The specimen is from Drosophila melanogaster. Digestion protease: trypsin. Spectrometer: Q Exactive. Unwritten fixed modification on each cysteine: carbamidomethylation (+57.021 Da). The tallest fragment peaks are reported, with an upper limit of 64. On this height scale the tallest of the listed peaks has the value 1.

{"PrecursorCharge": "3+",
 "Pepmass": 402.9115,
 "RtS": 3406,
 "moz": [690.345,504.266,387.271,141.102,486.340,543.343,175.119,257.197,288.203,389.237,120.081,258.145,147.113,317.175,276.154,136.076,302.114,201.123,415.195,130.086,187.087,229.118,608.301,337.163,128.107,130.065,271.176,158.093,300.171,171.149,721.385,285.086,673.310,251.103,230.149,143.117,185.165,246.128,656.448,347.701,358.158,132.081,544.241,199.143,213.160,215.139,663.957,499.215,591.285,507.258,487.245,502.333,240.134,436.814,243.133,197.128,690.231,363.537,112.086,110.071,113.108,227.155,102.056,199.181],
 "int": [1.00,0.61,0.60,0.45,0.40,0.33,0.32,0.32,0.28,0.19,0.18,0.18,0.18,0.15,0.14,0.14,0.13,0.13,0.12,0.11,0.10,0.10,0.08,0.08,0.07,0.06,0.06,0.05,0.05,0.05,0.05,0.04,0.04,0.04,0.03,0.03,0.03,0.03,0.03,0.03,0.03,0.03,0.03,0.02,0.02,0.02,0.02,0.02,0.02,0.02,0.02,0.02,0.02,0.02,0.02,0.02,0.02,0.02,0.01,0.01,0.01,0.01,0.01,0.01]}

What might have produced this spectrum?
TKYGTGLVVLR
Estimated probability: 0.99

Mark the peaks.
175.119 is y1, 288.203 is y2, 387.271 is y3, 486.340 is y4, 656.448 is y6, 230.149 is b2, 608.301 is b6, 721.385 is b7, 158.093 is y1-17, 271.176 is y2-17, 112.086 is R-17 immonium, 136.076 is Y immonium